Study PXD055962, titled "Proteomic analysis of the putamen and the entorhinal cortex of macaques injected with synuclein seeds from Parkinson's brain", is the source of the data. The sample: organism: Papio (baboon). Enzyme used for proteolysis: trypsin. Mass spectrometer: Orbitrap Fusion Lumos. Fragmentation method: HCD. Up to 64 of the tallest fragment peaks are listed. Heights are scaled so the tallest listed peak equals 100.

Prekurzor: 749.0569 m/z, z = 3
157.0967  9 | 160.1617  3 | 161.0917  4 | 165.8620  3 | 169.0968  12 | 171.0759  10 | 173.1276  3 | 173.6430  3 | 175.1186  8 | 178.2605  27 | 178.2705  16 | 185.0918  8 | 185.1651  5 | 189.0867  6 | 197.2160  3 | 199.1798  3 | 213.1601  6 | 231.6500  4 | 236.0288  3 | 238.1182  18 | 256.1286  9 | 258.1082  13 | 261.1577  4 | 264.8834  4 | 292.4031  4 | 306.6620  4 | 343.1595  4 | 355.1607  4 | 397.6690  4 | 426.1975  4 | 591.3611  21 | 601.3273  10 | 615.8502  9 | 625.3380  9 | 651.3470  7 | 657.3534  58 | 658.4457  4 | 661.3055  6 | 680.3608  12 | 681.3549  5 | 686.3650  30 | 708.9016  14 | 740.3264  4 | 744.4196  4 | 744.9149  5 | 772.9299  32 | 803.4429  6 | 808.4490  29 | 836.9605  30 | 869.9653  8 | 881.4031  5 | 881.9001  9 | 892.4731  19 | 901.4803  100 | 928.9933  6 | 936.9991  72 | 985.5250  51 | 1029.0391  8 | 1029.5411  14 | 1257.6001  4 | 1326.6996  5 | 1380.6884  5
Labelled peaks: [(175.1186, "y(1) +R"), (591.3611, "y(5)"), (803.4429, "y(7) +PD"), (615.8502, "y(11) 2+"), (708.9016, "y(13) 2+ +SV"), (744.4196, "y(14) 2+ +A"), (772.9299, "y(15) 2+ +G"), (808.4490, "y(16) 2+ +A"), (836.9605, "y(17) 2+ +G"), (901.4803, "y(18) 2+ +Q[Deamidated]"), (936.9991, "y(19) 2+ +A"), (985.5250, "y(20) 2+ +P"), (657.3534, "y(20) 3+"), (1029.0391, "y(21) 2+ +S"), (686.3650, "y(21) 3+"), (189.0867, "b(2) +TS"), (892.4731, "y(18)-H2O 2+"), (171.0759, "b(2)-H2O"), (258.1082, "b(3)-H2O"), (355.1607, "b(4)-H2O"), (426.1975, "b(5)-H2O"), (740.3264, "b(9)-H2O"), (161.0917, "a(2)"), (157.0967, "int. SP-CO"), (169.0968, "int. PA"), (185.0918, "int. SP"), (238.1182, "int. SPA-H2O"), (256.1286, "int. SPA"), (343.1595, "int. SSPA"), (744.9149, "y(14) 2+ iso1"), (1029.5411, "y(21) 2+ iso1")]
Sequence: TSSPAQ[Deamidated]GAGASVSALRPDLGFVR, 0.99
Mods: deamidation on Q6 | Formula: C96H157N29O33 | Precursor error: -0.4 ppm | Bonds covered: 13 of 22 | Neutral mass: 2244.149 Da | Order not fixed by the main ion series: T1-S2, S11-V12, S13-R16, P17-D18, L19-V22